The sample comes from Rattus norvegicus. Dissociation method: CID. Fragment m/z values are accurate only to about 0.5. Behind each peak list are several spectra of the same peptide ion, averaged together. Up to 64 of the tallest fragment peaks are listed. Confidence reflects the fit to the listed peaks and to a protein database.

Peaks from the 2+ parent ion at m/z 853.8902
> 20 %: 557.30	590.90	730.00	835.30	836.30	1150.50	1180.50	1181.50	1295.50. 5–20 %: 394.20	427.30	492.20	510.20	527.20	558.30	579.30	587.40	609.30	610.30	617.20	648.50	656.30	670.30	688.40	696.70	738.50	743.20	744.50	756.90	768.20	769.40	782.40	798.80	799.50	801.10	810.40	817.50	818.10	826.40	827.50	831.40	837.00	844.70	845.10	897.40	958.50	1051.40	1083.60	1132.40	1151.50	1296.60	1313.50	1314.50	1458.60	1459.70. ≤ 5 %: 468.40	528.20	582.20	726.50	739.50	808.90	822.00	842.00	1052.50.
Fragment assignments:
ion	m/z
y10	1180.50
y10²⁺	590.90
y12²⁺	730.00
y10 iso1	1181.50
y4	557.30
y11	1295.50
b10	1150.50
b4	527.20
b11	1313.50
y3 or b3-H2O	394.20
y11 iso1	1296.60
b10-H2O	1132.40
y5	656.30
parent-H2O²⁺	844.70
y12	1458.60
b10 iso1	1151.50
y4 iso1	558.30
b9	1051.40
b7	810.40
b11 iso1	1314.50
y7	897.40
y9	1083.60
y12 iso1	1459.70
y6	769.40
b4 iso1	528.20
b9 iso1	1052.50
Proposed peptide: TFYDPGEQIVYSC(cam)K
Certainty: 99%
Alternative assignments: none
PTMs: carbamidomethylation on C13 | Molecular formula: C77H111N17O25S | Calculated monoisotopic mass: 1705.7658 Da | Share of listed intensity explained: 59% | Backbone bonds with an ion: 9 of 13 | Order taken from the database: T1-F2, G6-E7, S12-K14